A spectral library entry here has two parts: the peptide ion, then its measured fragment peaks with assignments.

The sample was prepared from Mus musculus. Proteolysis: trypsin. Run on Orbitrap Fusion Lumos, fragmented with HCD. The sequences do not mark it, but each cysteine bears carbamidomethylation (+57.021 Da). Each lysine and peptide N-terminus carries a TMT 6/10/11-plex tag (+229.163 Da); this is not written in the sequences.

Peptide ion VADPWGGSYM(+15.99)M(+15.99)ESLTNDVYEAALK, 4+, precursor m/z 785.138
[120.081,0.03]
[136.075,0.59] [Y immonium]
[159.091,0.16] [W immonium]
[173.128,0.03]
[178.198,0.06]
[178.205,0.20]
[215.139,0.02] [LT internal]
[216.098,0.05] [TN internal]
[230.077,0.05] [ND internal]
[230.170,0.22] [intact tag]
[259.075,0.02] [M(+15.99)E-18 internal]
[263.139,0.02] [VY internal]
[265.118,0.11] [YE-28 internal]
[277.085,0.06] [M(+15.99)E internal]
[284.139,0.03] [PW internal]
[293.113,0.18] [YE internal]
[295.078,0.06] [M(+15.99)M(+15.99) internal]
[301.244,0.05] [a_1]
[306.682,0.02]
[311.106,0.02] [YM(+15.99) internal]
[314.098,0.05]
[329.145,0.02] [NDV internal]
[329.239,0.10] [b_1]
[331.125,0.15] [TND internal]
[341.192,0.02]
[346.107,0.06] [M(+15.99)ES-18 internal]
[360.122,0.02]
[364.117,0.03] [M(+15.99)ES internal]
[364.150,0.06] [YEA internal]
[369.703,0.03]
[375.273,0.02]
[376.276,0.96] [y_1]
[385.723,0.05]
[399.721,0.06]
[400.275,0.10] [b_2]
[424.120,0.05] [M(+15.99)M(+15.99)E internal]
[428.232,0.05]
[444.209,0.04] [LTND internal]
[456.743,0.03]
[488.357,0.03]
[489.360,0.81] [y_2]
[491.253,0.04]
[493.143,0.03]
[500.259,0.03]
[511.153,0.03] [M(+15.99)M(+15.99)ES internal]
[513.231,0.03]
[514.300,0.03]
[515.303,1.00] [b_3]
[531.241,0.03]
[558.788,0.03]
[560.397,0.65] [y_3]
[572.785,0.09]
[587.184,0.03] [YM(+15.99)M(+15.99)E internal]
[606.226,0.02]
[612.355,0.27] [b_4]
[618.376,0.02]
[631.434,0.58] [y_4]
[646.303,0.04]
[655.307,0.05]
[656.204,0.02]
[674.216,0.03]
[724.261,0.02]
[726.399,0.07]
[742.467,0.05] [y_5-18]
[760.477,0.29] [y_5]
[761.346,0.03]
[761.850,0.04]
[770.440,0.12] [a_5]
[773.364,0.02]
[788.258,0.02]
[795.855,0.02]
[796.359,0.05]
[797.429,0.02]
[798.434,0.41] [b_5]
[804.863,0.04]
[818.853,0.03]
[855.456,0.21] [b_6]
[857.279,0.03]
[875.288,0.02]
[912.477,0.22] [b_7]
[923.539,0.28] [y_6]
[944.431,0.03]
[954.354,0.04]
[971.514,0.06] [a_8]
[981.498,0.19] [b_8-18]
[999.509,0.31] [b_8]
[1017.960,0.02]
[1022.608,0.03] [y_7]
[1026.465,0.03]
[1058.969,0.03]
[1134.577,0.07] [a_9]
[1144.561,0.06] [b_9-18]
[1162.572,0.25] [b_9]
[1245.610,0.04] [b_10-64]
[1309.608,0.17] [b_10]
[1318.490,0.02]
[1456.640,0.02] [b_11]
[1521.688,0.02] [b_12-64]
[1585.681,0.03] [b_12]
[1586.688,0.03] [b_12 isotope]
How sure: 0.99

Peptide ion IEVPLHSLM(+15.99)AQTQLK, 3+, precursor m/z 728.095
[120.081,0.04]
[155.081,0.02]
[178.198,0.04]
[178.205,0.09]
[179.093,0.02]
[180.102,0.02]
[207.088,0.04] [HS-18 internal]
[225.098,0.05] [HS internal]
[230.113,0.02] [QT internal]
[230.170,0.27] [intact tag]
[233.165,0.04]
[261.160,0.04]
[301.187,0.02]
[315.259,0.05] [a_1]
[334.713,0.02]
[343.254,0.09] [b_1]
[344.182,0.03]
[349.263,0.02]
[376.276,0.34] [y_1]
[401.203,0.04]
[433.297,0.05]
[436.295,0.03]
[444.302,0.03] [a_2]
[445.787,0.06]
[448.821,0.02]
[451.259,0.02]
[459.785,0.25] [b_6(2+)]
[472.297,0.28] [b_2]
[473.329,0.02]
[480.298,0.05]
[488.295,0.02]
[489.303,0.09]
[489.360,0.25] [y_2]
[494.295,0.37] [b_7-18(2+)]
[503.300,0.36] [b_7(2+)]
[507.800,0.02]
[512.247,0.02]
[536.840,0.08]
[539.800,0.02]
[543.370,0.07] [a_3]
[545.845,0.03]
[550.837,0.14] [b_8-18(2+)]
[559.842,0.05] [b_8(2+)]
[571.365,0.54] [b_3]
[592.355,0.02]
[596.361,0.10]
[599.409,0.02] [y_3-18]
[600.392,0.07] [y_3-17]
[601.361,0.11]
[617.419,0.19] [y_3]
[619.859,0.03]
[622.883,0.02]
[624.354,0.03] [b_9-18(2+)]
[624.428,0.02]
[633.360,0.15] [b_9(2+)]
[636.880,0.03]
[650.426,0.05]
[660.385,0.02]
[668.418,0.20] [b_4]
[668.879,0.04] [b_10(2+)]
[677.392,0.02]
[688.389,0.02]
[700.454,0.03] [y_4-18]
[700.910,0.03]
[706.761,0.03] [precursor-64(3+)]
[718.466,0.34] [y_4]
[732.908,0.02] [b_11(2+)]
[742.427,0.03]
[743.429,0.11]
[753.507,0.17] [a_5]
[780.500,0.02]
[781.502,1.00] [b_5]
[818.474,0.02]
[828.514,0.03] [y_5-18]
[829.499,0.07] [y_5-17]
[846.524,0.15] [y_5]
[880.488,0.03]
[882.525,0.02]
[890.566,0.05]
[899.552,0.02] [y_6-18]
[900.535,0.03]
[917.561,0.25] [y_6]
[937.573,0.04]
[973.574,0.03]
[982.586,0.02]
[983.574,0.03]
[987.582,0.02] [b_7-18]
[1000.598,0.23] [y_7-64]
[1005.590,0.04] [b_7]
[1014.592,0.03]
[1042.587,0.03]
[1064.596,0.04] [y_7]
[1076.609,0.02]
[1113.682,0.09] [y_8-64]
[1182.701,0.02]
[1200.713,0.11] [y_9-64]
[1210.714,0.08]
[1238.709,0.03]
[1264.712,0.02] [y_9]
[1274.709,0.02]
How sure: 0.99